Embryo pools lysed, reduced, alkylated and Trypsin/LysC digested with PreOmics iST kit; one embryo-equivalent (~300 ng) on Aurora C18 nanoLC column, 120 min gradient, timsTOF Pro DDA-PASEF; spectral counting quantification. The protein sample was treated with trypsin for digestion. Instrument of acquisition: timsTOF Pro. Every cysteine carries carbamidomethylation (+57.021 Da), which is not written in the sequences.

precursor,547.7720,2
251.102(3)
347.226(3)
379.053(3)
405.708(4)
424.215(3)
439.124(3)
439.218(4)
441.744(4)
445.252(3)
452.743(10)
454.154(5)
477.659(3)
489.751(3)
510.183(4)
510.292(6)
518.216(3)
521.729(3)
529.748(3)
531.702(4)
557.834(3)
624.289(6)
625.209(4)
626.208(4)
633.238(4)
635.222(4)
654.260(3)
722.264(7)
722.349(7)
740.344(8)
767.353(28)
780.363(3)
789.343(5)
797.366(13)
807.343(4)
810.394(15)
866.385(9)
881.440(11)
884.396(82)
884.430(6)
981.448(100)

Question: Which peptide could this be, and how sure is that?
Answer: LPSGDDYSLK
Estimated confidence: 99%

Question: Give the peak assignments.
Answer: int YS = 251.102 | y3+ = 347.226 | y4+ = 510.292 | y6+ = 740.344 | y7+ = 797.366 | y8-H2O+ = 866.385 | y8+ = 884.396 | y9+ = 981.448